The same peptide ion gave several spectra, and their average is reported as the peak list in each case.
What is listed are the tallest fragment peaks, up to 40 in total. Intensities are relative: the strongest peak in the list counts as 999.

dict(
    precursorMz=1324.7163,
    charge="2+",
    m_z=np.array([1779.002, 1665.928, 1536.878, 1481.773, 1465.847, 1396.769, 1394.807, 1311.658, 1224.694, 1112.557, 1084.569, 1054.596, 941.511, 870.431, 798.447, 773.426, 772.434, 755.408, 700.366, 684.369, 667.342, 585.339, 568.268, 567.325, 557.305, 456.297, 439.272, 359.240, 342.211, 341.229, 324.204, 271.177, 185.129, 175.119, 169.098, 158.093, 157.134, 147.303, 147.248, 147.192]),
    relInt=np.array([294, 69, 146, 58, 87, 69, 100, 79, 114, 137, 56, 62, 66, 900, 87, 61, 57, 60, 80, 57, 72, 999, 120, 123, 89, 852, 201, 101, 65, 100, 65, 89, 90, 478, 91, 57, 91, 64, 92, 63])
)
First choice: ALRDEVADLEAAGIGIIQIDEPALR 99%
Chemical formula: C115H194N32O39; Calculated monoisotopic mass: 2647.4181 Da; Matched intensity: 91%; Bond coverage: 19 of 24; Taxon: Escherichia coli
Peak annotations: a2 = 157.134; y1-NH3 = 158.093; internal PA = 169.098; y1 = 175.119; b2 = 185.129; y2-NH3 = 271.177; b3-NH3 = 324.204; b3 = 341.229; y3-NH3 = 342.211; y3 = 359.240; y4-NH3 = 439.272; y4 = 456.297; y5-H2O = 567.325; b5-NH3 = 568.268; y5 = 585.339; b6-NH3 = 667.342; b6 = 684.369; y6 = 700.366; b7 = 755.408; b8 = 870.431; y8 = 941.511; y9 = 1054.596; a10 = 1084.569; b10 = 1112.557; y11 = 1224.694; b13 = 1311.658; y13 = 1394.807; y14 = 1465.847; b15 = 1481.773; y15 = 1536.878; y16 = 1665.928; y17 = 1779.002

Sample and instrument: Taxon: Escherichia coli. Fragment ions were generated by HCD.